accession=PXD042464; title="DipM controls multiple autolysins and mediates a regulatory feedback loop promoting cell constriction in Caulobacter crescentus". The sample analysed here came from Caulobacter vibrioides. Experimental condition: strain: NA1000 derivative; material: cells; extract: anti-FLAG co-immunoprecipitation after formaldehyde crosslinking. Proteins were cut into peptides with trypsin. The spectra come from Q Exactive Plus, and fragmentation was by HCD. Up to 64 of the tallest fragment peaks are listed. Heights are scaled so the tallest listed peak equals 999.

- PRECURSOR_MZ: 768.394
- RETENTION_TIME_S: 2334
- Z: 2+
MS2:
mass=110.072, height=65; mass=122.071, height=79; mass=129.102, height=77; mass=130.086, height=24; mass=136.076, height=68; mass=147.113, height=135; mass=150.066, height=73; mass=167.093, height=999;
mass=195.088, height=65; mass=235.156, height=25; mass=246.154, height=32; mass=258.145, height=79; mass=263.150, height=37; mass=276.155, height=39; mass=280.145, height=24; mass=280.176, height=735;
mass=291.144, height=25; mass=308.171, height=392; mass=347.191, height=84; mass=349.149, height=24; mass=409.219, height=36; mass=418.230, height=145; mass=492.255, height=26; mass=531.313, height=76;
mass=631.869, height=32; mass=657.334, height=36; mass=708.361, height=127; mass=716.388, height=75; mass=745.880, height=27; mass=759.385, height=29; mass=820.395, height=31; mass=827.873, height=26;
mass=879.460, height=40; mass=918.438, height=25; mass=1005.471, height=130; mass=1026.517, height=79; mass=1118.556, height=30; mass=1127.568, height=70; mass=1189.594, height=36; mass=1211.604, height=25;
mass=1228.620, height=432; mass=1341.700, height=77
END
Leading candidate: H[+57.0215]ITTFYGQLAAEK
Reliability: 65%
Also possible: [+57.0215]-HITTFYGQLAAEK (prob. 25%)
Source protein: Soluble lytic murein transglycosylase SdpA (sdpA, A0A0H3C7P1)
Precursor neutral mass: 1534.773 Da
Peak annotations under the best match: 110.072 is Imm-H | 129.102 is y1-H2O | 130.086 is y1-NH3 | 136.076 is Imm-Y | 147.113 is y1 | 167.093 is a1 | 258.145 is y2-H2O | 276.155 is y2 | 280.176 is a2 | 308.171 is b2 | 347.191 is y3 | 349.149 is internal-YGQ | 409.219 is b3 | 418.230 is y4 | 492.255 is b4-H2O | 531.313 is y5 | 657.334 is b5 | 716.388 is y7 | 759.385 is parent-H2O^2 | 820.395 is b6 | 879.460 is y8 | 1005.471 is b8 | 1026.517 is y9 | 1118.556 is b9 | 1127.568 is y10 | 1189.594 is b10 | 1211.604 is y11-NH3 | 1228.620 is y11 | 1341.700 is y12